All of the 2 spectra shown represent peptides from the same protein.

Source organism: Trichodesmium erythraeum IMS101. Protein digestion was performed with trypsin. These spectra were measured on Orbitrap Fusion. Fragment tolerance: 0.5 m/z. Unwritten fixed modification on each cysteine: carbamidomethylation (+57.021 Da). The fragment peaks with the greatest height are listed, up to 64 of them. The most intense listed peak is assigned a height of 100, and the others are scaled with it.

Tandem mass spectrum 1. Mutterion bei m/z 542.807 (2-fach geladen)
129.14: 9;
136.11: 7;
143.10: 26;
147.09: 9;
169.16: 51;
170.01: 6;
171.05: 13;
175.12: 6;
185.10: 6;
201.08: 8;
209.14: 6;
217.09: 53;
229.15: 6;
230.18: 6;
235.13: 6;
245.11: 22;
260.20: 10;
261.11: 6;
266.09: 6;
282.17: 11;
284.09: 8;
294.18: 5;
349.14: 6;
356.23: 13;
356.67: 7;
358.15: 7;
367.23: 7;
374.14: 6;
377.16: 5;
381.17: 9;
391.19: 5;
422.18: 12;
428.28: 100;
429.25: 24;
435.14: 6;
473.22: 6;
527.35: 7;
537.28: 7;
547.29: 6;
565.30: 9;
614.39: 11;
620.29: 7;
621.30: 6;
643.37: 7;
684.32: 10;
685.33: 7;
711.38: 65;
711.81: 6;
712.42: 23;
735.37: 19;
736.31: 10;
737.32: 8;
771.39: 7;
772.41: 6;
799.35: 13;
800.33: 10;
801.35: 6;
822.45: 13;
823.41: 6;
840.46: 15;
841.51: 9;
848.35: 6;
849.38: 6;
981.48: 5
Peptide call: LMEPSVPALK - 99%
Fragment annotation:
y4: 428.28
y7: 711.38
a2: 217.09
y4+i: 429.25
b2: 245.11
y8: 840.46
b3-H2O or y7²⁺: 356.23
y8-H2O: 822.45
y6: 614.39
y2: 260.20
y8+i: 841.51
y1: 147.09
y1-H2O: 129.14
y5: 527.35
b3: 374.14

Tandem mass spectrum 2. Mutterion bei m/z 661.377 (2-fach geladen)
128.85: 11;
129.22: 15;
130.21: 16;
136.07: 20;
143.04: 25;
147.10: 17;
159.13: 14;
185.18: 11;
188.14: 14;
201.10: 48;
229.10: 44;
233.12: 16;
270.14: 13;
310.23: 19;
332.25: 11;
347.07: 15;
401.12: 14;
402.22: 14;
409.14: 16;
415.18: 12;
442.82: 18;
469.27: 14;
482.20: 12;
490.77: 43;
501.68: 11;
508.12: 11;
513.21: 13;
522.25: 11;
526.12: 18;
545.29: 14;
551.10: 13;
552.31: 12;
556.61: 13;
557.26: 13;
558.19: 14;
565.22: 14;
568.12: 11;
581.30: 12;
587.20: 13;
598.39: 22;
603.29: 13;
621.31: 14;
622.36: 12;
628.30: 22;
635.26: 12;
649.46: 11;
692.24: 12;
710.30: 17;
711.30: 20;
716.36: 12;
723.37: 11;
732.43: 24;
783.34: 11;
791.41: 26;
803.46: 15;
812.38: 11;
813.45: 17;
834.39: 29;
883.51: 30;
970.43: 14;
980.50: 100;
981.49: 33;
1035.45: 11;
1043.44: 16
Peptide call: DLIPATLEHGKK - 99%
Fragment annotation:
y9: 980.50
a2: 201.10
b2: 229.10
y9²⁺: 490.77
y9+i: 981.49
y8: 883.51
y5: 598.39
y6: 711.30
y1: 147.10
y4: 469.27
y5-NH3: 581.30
y7: 812.38
y3: 332.25

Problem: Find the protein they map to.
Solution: Isocitrate dehydrogenase [NADP] (Tery_0071, Q11A94).

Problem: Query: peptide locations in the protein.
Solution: DLIPATLEHGKK (182-193), LMEPSVPALK (451-460).

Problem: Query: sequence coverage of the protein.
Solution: Of 472 residues, they cover 22 (5%).